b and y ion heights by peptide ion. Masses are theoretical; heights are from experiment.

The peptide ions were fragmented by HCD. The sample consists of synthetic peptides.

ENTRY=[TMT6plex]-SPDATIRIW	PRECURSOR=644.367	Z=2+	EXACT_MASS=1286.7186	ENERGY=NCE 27
(205.10,7) y1
(317.20,55) b1
(318.18,5) y2
(474.28,4) y3
(485.78,62) b7++
(529.28,93) b3
(542.32,34) b8++
(587.37,2) y4
(600.32,8) b4
(688.41,2) y5
(701.37,21) b5
(759.45,100) y6
(814.45,9) b6
(874.48,3) y7
(971.53,59) y8

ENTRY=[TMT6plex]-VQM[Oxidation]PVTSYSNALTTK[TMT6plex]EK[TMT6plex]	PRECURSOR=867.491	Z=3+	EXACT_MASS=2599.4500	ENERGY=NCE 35
(329.24,89) b1
(376.28,61) y1
(431.79,10) y3++
(457.30,100) b2
(482.32,15) y4++
(505.32,32) y2
(532.84,33) y5++
(589.38,26) y6++
(604.33,46) b3
(624.90,21) y7++
(681.92,16) y8++
(725.44,21) y9++
(800.45,22) b5
(806.97,18) y10++
(850.49,31) y11++
(862.58,22) y3
(901.01,31) y12++
(901.50,37) b6
(950.54,7) y13++
(963.62,45) y4
(988.53,12) b7
(999.07,89) y14++
(1048.58,3) b15++
(1064.67,85) y5
(1072.59,6) y15++
(1113.10,6) b16++
(1136.62,4) y16++
(1151.60,6) b8
(1177.76,40) y6
(1238.63,5) b9
(1248.79,16) y7
(1352.67,4) b10
(1362.84,14) y8
(1449.87,22) y9
(1612.93,7) y10
(1699.96,7) y11
(1801.01,6) y12
(1997.13,2) y14

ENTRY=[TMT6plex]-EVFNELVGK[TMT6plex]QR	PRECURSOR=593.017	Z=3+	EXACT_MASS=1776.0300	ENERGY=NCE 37
(175.12,27) y1
(303.18,7) y2
(359.21,34) b1
(408.77,7) y5++
(458.28,40) b2
(465.31,45) y6++
(529.83,4) y7++
(586.85,9) y8++
(605.35,37) b3
(660.39,29) y9++
(709.92,42) y10++
(717.46,31) y4
(719.39,54) b4
(737.94,14) b9++
(801.97,45) b10++
(816.53,29) y5
(848.44,100) b5
(929.61,15) y6
(961.52,29) b6
(1058.65,8) y7
(1060.59,11) b7
(1117.61,5) b8
(1172.69,14) y8
(1319.76,10) y9
(1418.83,3) y10

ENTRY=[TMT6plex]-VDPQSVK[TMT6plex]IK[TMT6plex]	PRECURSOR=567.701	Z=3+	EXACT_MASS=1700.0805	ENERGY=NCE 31
(329.24,5) b1
(376.28,8) y1
(423.81,3) y3++
(444.27,52) b2
(473.35,4) y4++
(489.36,4) y2
(516.86,3) y5++
(606.87,5) b7++
(629.42,100) y7++
(663.41,4) b8++
(669.38,2) b4
(686.93,10) y8++
(756.41,2) b5
(846.62,2) y3

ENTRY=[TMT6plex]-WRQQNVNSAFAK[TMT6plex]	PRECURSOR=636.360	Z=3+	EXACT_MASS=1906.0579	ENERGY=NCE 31
(286.68,5) b2++
(297.69,7) y3++
(350.71,7) b3++
(376.28,45) y1
(414.74,5) b4++
(416.25,4) b1
(447.31,75) y2
(471.76,37) b5++
(521.29,42) b6++
(572.35,5) b2
(578.31,70) b7++
(594.38,100) y3
(604.34,5) y9++
(621.83,63) b8++
(657.35,78) b9++
(665.42,49) y4
(700.41,3) b3
(730.88,45) b10++
(746.42,8) y11++
(752.45,53) y5
(766.40,18) b11++
(828.47,4) b4
(866.49,65) y6
(942.51,10) b5
(965.56,8) y7
(1041.58,9) b6
(1079.60,3) y8
(1155.62,9) b7
(1207.66,3) y9
(1313.69,8) b9
(1335.72,4) y10
(1460.76,4) b10
(1531.80,3) b11

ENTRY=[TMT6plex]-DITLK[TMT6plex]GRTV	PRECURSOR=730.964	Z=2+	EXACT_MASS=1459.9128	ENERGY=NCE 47
(219.13,3) y2
(345.20,100) b1
(375.24,3) y3
(432.26,10) y4
(458.28,25) b2
(558.87,6) y8++
(559.33,32) b3
(621.90,3) b7++
(672.41,15) b4
(789.51,6) y5
(902.60,3) y6
(1003.65,4) y7
(1116.73,17) y8

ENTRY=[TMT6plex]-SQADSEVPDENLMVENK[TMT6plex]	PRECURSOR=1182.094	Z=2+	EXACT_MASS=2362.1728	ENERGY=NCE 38
(317.20,24) b1
(376.28,33) y1
(445.26,29) b2
(490.32,31) y2
(516.30,15) b3
(619.36,25) y3
(631.32,74) b4
(718.36,22) b5
(847.40,100) b6
(849.47,13) y5
(946.47,46) b7
(962.55,6) y6
(1043.52,1) b8
(1076.60,4) y7
(1158.55,9) b9
(1205.64,6) y8
(1287.59,3) b10
(1320.67,1) y9
(1401.63,6) b11
(1417.72,14) y10
(1514.72,2) b12
(1516.79,1) y11
(1645.83,1) y12

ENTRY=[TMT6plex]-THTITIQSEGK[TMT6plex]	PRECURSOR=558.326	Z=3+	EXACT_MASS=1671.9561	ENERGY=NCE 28
(234.64,1) b2++
(285.17,16) b3++
(325.19,3) y4++
(331.22,1) b1
(341.71,18) b4++
(376.28,14) y1
(389.22,8) y5++
(392.23,64) b5++
(433.30,70) y2
(445.76,3) y6++
(448.77,14) b6++
(468.28,7) b2
(496.28,2) y7++
(512.80,42) b7++
(556.32,14) b8++
(562.34,41) y3
(569.32,14) b3
(620.84,3) b9++
(649.37,100) y4
(682.41,26) b4
(777.43,41) y5
(783.46,23) b5
(890.51,7) y6
(896.54,14) b6
(991.56,6) y7
(1024.60,3) b7

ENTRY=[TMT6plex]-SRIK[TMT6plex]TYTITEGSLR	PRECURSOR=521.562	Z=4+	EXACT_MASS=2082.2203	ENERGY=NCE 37
(175.12,100) y1
(237.16,7) b2++
(288.20,9) y2
(331.68,4) y6++
(348.90,6) b5+++
(375.24,7) y3
(403.26,12) b6+++
(432.26,100) y4
(436.94,46) b7+++
(474.63,29) b8+++
(508.32,43) b9+++
(551.33,37) b10+++
(561.30,69) y5
(570.34,31) b11+++
(599.35,37) b12+++
(604.38,12) b6++
(637.04,24) b13+++
(654.91,28) b7++
(662.35,99) y6
(711.45,18) b8++
(749.43,6) y11++
(761.97,9) b9++
(775.43,21) y7
(855.00,9) b11++
(876.48,10) y8
(898.52,9) b12++

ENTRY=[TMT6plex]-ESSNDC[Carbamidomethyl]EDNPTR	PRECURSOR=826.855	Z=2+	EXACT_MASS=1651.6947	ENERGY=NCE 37
(175.12,26) y1
(359.21,30) b1
(373.22,19) y3
(446.24,9) b2
(487.26,100) y4
(762.35,51) b5
(891.36,44) y7
(1166.45,47) b8
(1280.49,23) b9
(1294.50,25) y11
(1478.59,15) b11

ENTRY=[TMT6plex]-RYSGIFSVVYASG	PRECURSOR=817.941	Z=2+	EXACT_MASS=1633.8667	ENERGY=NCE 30
(163.07,6) y2
(234.11,4) y3
(397.17,5) y4
(477.27,2) b6++
(496.24,1) y5
(520.79,15) b7++
(570.32,55) b8++
(619.86,100) b9++
(701.39,67) b10++
(736.91,55) b11++
(780.42,21) b12++
(806.47,3) b5
(953.54,4) b6
(1040.57,5) b7
(1139.64,16) b8
(1238.71,26) b9
(1401.77,3) b10
(1472.81,2) b11